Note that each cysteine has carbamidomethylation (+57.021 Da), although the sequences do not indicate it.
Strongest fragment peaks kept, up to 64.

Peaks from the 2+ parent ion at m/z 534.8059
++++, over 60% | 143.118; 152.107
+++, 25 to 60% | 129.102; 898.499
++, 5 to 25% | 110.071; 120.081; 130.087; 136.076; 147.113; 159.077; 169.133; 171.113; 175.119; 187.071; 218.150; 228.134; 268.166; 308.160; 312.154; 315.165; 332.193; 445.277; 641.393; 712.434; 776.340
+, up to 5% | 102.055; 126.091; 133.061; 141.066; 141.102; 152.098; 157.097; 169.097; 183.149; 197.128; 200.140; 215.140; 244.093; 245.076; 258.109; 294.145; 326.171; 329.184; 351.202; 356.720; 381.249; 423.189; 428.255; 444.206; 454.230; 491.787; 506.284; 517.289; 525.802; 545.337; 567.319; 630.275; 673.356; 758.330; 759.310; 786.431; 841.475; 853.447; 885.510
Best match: GLGEAK(+68.03)LNAK
Estimated probability: 0.90
Modifications: crotonylation on K6; Precursor error: -0.2 ppm; Backbone bonds with an ion: 8 of 9; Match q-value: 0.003
Peaks accounted for:
Imm-E	102.06
y1-H2O+	129.10
y1-NH3+	130.09
a2+	143.12
y1+	147.11
int GE-CO	159.08
b2+	171.11
int GE	187.07
a3+	200.14
y2+	218.15
b3+	228.13
int GEA	258.11
int AK(+68.03)	268.17
y3-NH3+	315.17
y3+	332.19
y6++	356.72
int AK(+68.03)L	381.25
y4-NH3+	428.26
y4+	445.28
int GEAK(+68.03)	454.23
precursor-H2O++	525.80
y5+	641.39
y6+	712.43
y7+	841.48
y8+	898.50

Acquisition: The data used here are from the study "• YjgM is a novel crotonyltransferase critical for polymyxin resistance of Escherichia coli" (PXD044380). This one is from Escherichia coli. Digestion protease: trypsin. Spectra from Q Exactive, fragmentation method HCD.